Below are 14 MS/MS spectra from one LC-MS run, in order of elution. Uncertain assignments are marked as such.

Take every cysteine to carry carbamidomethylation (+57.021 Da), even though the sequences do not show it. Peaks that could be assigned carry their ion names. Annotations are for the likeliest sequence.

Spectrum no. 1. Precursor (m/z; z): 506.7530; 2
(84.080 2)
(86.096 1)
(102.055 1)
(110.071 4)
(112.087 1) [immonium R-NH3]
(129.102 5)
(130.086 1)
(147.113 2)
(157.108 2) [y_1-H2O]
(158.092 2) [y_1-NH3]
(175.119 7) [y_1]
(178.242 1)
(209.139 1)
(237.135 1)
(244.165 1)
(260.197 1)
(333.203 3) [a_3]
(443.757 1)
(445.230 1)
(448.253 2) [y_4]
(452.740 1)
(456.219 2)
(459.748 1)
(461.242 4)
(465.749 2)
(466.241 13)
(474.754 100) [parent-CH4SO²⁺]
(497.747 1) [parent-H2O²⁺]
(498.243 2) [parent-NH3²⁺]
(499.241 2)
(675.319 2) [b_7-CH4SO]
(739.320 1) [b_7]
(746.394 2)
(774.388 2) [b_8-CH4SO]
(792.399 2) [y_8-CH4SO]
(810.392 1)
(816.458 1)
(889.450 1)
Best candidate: RGFGM[+15.9949]SSVR (90%)
Modified residues: oxidation on M5; Explained intensity: 70%; Organism: Prevotella intermedia; Order taken from the database: R1-M5

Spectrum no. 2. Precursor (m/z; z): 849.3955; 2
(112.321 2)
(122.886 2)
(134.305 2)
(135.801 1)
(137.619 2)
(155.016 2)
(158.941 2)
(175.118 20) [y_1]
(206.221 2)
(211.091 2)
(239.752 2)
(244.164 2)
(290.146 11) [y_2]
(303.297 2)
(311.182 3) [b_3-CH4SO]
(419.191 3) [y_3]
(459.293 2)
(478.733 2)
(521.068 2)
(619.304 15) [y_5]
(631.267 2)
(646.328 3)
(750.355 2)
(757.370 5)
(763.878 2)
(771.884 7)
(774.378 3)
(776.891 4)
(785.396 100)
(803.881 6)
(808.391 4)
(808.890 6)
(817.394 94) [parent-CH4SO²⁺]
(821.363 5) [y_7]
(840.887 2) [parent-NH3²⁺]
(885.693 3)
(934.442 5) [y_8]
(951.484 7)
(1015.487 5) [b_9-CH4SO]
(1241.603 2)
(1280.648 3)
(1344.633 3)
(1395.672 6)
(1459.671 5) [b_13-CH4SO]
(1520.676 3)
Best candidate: AM[+15.9949]REM[+15.9949]ILSDTVEDR (90%)
Modified residues: oxidation on M2 and oxidation on M5; Explained intensity: 45%; Order taken from the database: A1-I6, S8-D9, T10-V11

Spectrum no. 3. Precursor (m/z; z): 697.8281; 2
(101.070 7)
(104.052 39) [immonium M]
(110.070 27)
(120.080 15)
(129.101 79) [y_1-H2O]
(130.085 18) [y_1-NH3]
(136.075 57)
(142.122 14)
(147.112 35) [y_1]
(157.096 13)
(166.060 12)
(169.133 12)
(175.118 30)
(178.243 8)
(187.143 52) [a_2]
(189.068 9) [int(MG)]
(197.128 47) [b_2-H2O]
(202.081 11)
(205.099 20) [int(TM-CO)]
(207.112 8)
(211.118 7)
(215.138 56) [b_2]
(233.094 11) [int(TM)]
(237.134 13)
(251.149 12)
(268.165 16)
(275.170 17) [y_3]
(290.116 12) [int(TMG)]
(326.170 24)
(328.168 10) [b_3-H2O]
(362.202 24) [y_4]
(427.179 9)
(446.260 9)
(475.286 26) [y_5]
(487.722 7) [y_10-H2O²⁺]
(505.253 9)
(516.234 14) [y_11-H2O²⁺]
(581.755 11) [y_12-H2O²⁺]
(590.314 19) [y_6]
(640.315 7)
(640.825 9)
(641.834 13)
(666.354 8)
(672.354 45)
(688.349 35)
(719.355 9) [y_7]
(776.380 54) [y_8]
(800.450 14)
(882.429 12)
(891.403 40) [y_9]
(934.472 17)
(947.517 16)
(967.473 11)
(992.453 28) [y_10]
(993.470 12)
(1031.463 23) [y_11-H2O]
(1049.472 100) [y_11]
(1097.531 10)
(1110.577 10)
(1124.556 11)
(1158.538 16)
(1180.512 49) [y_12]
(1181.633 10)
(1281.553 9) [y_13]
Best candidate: LTMGTDGEDLSGAK (99%)
Modified residues: none; Explained intensity: 59%; Order taken from the database: G12-A13

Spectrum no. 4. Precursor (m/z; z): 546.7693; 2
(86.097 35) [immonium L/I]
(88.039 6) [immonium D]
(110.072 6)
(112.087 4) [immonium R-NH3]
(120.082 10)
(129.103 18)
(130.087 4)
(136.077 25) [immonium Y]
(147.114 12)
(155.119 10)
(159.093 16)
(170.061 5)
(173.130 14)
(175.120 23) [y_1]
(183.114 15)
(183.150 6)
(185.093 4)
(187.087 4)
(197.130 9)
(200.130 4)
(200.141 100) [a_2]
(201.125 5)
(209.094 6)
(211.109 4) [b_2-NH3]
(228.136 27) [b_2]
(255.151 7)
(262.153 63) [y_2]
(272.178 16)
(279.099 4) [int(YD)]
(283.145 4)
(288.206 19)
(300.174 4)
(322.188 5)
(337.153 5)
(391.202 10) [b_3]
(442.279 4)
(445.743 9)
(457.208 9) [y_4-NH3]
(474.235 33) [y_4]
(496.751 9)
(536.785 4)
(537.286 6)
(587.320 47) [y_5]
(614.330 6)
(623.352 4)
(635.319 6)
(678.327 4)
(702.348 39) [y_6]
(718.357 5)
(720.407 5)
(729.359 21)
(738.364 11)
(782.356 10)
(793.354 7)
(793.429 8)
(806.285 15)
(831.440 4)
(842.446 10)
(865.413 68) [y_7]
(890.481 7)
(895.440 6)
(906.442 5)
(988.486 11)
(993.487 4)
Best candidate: NLYDIPDSR (99%)
Modified residues: none; Explained intensity: 56%; Order taken from the database: N1-L2, P6-D7

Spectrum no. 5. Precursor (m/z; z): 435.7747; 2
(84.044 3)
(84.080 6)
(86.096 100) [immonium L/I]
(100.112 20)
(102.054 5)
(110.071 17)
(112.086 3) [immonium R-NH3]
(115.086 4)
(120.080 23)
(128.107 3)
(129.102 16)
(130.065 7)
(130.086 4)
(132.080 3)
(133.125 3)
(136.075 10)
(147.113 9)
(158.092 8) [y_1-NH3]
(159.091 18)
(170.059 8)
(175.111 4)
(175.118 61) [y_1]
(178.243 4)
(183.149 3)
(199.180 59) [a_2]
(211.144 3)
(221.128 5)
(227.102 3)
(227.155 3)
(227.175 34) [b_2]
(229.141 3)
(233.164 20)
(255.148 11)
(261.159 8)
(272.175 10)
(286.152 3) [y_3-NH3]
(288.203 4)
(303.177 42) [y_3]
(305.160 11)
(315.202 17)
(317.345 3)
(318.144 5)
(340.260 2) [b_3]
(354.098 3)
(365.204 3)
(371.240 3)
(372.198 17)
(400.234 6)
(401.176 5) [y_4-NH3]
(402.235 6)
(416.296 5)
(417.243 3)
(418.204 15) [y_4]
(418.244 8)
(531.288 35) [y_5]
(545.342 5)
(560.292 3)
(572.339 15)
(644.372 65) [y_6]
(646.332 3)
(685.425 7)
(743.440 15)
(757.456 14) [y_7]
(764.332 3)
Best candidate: ILLIDGAR (99%)
Modified residues: none; Explained intensity: 54%; Order taken from the database: G6-A7
Another precursor seems to contribute: WLGLSPAK (2+), giving 147.113 y_1, 315.202 y_3, 402.235 y_4, 572.339 y_6, 685.425 y_7

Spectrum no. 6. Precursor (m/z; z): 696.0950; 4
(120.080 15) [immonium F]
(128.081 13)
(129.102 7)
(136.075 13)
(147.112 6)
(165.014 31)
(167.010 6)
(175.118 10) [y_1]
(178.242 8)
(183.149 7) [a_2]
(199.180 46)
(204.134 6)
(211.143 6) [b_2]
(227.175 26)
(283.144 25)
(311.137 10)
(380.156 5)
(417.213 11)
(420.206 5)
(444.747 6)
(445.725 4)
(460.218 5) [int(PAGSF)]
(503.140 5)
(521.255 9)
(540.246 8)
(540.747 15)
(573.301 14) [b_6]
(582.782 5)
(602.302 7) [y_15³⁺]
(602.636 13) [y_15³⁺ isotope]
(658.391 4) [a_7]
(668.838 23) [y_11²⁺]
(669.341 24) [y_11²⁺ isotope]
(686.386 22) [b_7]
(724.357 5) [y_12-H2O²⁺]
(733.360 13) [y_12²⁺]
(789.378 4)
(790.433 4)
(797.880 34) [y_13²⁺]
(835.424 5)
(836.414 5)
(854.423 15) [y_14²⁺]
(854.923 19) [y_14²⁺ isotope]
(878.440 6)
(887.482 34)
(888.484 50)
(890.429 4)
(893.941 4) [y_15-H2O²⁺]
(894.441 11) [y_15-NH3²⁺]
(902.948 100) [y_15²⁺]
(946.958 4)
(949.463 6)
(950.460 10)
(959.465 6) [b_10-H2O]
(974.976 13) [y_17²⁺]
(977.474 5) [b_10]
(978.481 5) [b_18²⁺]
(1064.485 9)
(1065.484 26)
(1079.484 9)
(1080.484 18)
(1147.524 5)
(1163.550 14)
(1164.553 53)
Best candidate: IPAGSFLM[+15.9949]GSPLEEPQRESGEIQHR (98%)
Modified residues: oxidation on M8; Explained intensity: 41%; Order taken from the database: I1-P2, A3-F6, G9-S10, P15-E18, S19-H24
Another precursor seems to contribute: LIVDNSNITSEGK (2+), giving 147.112 y_1, 204.134 y_2, 227.175 b_2, 420.206 y_4, 521.255 y_5, 949.463 y_9, 1064.485 y_10, 1163.550 y_11

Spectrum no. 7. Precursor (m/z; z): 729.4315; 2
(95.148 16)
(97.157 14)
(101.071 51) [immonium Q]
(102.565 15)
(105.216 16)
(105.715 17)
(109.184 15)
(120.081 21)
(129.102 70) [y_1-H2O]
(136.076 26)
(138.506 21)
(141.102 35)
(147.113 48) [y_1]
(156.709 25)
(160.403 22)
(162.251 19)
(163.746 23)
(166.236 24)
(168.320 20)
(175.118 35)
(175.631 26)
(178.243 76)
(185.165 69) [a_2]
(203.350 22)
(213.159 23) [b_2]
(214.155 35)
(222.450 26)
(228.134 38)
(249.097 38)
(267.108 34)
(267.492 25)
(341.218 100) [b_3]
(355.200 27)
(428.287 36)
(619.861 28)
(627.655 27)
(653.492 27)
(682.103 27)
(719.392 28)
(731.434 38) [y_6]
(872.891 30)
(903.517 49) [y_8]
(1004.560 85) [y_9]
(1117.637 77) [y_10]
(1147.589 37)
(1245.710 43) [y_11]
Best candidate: IVQITTAIDKLDK (99%)
Modified residues: none; Explained intensity: 41%; Organism: Prevotella intermedia; Order taken from the database: I1-V2, T6-A7, I8-D12

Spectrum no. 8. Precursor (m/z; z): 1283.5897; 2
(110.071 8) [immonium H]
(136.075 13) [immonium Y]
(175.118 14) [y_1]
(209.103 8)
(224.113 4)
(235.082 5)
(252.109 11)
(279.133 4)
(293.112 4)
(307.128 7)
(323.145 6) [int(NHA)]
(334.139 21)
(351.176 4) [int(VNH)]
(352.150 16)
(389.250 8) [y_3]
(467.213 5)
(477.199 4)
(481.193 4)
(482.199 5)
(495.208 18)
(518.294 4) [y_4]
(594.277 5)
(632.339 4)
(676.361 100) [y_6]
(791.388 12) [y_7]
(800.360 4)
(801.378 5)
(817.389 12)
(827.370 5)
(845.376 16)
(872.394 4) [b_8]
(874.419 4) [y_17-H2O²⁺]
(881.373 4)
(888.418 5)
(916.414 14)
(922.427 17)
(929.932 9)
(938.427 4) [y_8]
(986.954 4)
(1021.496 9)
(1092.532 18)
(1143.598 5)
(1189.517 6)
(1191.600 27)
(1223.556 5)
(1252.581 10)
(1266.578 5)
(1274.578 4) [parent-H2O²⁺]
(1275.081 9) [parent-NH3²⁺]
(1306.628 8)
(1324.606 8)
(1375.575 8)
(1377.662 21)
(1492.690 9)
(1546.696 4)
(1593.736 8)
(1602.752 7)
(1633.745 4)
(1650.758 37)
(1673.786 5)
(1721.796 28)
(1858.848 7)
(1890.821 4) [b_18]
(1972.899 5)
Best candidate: ASYEVNHAGTDADVVVM[+15.9949]DGTELTR (90%)
Modified residues: oxidation on M17; Explained intensity: 30%; Organism: Prevotella intermedia; Order taken from the database: A1-A8, G9-V16, G19-T20, L22-T23

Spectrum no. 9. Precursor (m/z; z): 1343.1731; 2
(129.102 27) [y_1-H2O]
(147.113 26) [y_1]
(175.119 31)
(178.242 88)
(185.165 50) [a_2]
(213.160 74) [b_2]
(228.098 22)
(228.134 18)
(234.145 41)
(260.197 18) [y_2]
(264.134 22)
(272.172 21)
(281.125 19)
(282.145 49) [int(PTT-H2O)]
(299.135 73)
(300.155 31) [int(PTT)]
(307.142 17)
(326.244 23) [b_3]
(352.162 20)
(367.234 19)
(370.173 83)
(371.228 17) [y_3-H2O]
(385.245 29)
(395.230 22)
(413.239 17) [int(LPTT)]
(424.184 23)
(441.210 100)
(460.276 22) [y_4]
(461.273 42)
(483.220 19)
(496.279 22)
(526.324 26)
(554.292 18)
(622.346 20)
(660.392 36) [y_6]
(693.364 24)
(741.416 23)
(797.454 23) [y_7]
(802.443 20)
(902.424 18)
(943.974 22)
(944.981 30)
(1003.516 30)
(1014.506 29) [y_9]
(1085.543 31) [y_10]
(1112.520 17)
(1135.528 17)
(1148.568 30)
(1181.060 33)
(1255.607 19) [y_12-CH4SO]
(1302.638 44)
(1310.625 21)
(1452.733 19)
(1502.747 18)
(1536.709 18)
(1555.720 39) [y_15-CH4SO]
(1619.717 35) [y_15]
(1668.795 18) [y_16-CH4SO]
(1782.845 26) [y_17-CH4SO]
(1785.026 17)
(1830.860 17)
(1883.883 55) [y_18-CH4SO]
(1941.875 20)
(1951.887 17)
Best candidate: LVLPTTITNLGNESM[+15.9949]AGCHSLAEIK (90%)
Modified residues: oxidation on M15; Explained intensity: 35%; Order taken from the database: L1-V2, P4-L10, G11-M15, G17-C18, S20-L21, A22-E23

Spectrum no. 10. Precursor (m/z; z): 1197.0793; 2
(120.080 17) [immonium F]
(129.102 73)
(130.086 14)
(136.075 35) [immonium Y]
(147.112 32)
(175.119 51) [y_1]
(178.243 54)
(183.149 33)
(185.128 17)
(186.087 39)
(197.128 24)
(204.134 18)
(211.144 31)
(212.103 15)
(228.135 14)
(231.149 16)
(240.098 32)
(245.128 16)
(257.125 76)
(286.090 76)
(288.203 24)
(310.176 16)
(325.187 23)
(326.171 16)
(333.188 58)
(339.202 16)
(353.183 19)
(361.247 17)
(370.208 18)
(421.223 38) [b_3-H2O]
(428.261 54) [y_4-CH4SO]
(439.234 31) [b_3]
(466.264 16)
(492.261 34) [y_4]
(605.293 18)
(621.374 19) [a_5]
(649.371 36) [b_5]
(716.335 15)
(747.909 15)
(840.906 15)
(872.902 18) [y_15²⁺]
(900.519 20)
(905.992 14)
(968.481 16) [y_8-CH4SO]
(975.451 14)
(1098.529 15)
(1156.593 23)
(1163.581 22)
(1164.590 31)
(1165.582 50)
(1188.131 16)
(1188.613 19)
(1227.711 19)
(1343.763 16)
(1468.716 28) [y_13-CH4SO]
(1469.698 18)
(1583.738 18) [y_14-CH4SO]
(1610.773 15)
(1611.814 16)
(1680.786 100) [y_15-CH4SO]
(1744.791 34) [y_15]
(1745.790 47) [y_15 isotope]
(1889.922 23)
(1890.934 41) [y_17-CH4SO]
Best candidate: KYFPIPDSANVEYVYDGLM[+15.9949]R (60%); something else (40%)

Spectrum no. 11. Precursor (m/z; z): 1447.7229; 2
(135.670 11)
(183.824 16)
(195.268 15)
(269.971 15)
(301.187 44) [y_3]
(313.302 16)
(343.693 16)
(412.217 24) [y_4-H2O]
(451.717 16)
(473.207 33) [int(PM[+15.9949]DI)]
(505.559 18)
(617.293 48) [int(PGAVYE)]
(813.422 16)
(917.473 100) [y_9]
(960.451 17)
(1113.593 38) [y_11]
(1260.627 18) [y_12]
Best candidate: VPM[+15.9949]DIDTIVGTYDVVM[+15.9949]PVPGAVYEPGK (60%); something else (40%)

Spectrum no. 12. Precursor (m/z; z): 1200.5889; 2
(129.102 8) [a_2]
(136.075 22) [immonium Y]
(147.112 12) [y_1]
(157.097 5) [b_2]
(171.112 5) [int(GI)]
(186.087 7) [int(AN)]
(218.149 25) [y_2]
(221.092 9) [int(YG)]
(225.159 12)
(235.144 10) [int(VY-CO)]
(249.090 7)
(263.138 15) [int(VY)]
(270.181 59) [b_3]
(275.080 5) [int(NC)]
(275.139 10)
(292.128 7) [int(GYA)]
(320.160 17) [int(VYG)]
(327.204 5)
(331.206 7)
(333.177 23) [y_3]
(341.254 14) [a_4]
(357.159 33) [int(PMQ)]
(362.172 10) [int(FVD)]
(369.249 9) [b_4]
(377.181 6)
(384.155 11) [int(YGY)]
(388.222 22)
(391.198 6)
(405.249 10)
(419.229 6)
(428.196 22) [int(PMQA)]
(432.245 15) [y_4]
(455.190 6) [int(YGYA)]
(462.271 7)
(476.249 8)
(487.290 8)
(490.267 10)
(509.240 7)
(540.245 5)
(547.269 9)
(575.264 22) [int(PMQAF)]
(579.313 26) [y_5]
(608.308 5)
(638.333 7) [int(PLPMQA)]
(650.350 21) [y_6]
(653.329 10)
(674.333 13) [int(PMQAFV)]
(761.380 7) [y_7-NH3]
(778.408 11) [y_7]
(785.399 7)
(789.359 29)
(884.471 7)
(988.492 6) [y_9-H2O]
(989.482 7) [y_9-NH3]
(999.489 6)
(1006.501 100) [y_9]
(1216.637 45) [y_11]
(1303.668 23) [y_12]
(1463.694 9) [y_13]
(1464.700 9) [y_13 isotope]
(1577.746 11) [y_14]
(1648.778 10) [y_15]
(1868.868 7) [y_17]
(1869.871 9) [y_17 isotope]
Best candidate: VGIVYGYANCSPLPMQAFVDAK (99%)
Modified residues: only the fixed ones; Explained intensity: 77%; Order taken from the database: V1-G2, G6-Y7, P12-L13, P14-M15

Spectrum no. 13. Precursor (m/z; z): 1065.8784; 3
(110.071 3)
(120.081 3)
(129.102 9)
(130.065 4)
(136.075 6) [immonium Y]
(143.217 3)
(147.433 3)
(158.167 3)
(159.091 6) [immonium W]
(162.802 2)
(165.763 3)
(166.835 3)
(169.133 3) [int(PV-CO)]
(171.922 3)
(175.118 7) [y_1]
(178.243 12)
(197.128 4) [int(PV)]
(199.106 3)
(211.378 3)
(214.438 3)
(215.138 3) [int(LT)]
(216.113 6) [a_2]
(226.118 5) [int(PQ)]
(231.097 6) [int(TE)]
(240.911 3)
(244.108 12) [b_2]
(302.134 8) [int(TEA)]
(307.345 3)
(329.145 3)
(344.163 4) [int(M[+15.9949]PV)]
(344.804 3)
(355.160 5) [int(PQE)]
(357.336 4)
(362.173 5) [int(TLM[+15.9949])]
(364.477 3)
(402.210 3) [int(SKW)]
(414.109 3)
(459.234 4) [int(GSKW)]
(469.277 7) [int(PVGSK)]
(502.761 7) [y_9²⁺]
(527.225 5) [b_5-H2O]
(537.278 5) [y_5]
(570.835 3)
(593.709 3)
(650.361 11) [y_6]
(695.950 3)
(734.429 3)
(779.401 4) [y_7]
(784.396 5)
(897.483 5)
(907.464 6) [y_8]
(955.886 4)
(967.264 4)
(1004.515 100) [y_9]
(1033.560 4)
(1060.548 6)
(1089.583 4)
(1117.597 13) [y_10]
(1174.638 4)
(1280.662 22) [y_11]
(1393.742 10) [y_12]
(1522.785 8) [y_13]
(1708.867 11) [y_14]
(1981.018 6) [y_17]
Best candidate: GWTEALTLM[+15.9949]PVGSKWEIYIPQELAYGAR (90%)
Modified residues: oxidation on M9; Explained intensity: 70%; Order taken from the database: G1-W2, T3-V11, G12-K14, A24-A27

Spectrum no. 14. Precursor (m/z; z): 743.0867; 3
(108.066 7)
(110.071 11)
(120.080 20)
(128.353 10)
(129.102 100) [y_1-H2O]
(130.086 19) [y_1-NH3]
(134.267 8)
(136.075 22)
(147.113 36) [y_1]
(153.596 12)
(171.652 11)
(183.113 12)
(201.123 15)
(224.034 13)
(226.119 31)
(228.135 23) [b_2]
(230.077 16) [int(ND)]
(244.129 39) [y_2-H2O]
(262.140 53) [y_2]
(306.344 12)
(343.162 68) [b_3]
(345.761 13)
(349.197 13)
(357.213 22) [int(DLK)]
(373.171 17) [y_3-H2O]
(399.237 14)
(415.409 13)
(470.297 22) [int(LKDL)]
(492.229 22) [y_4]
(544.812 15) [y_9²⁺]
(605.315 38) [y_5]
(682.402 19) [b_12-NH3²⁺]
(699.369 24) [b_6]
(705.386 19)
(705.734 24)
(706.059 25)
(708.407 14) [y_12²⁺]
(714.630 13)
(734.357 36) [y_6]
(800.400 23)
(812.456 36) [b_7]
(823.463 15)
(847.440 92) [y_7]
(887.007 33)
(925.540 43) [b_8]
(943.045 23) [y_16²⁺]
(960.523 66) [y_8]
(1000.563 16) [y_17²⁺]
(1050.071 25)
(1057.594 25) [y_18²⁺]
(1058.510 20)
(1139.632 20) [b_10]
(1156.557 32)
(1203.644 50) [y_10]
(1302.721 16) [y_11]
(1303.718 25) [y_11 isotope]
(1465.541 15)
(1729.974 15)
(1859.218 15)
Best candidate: INDLKDLLVDKLLELTEDK (99%)
Modified residues: none; Explained intensity: 66%; Organism: Prevotella intermedia; Order taken from the database: L4-D6, T16-E17

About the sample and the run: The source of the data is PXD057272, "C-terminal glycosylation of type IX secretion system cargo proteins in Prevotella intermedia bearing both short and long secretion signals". The sample was taken from Prevotella intermedia ATCC 25611 = DSM 20706. The study characterises C-terminal glycosylation and signal cleavage of type IX secretion system cargo proteins in Prevotella intermedia, which carry short or long C-terminal signal domains. Membrane and outer membrane vesicle fractions were partially deglycosylated, separated by SDS-PAGE into gel segments and analysed by LC-MS/MS; culture fluid proteins below 10 kDa were analysed to locate cleavage sites. For digestion, trypsin was used. Acquisition instrument: Orbitrap Fusion Lumos.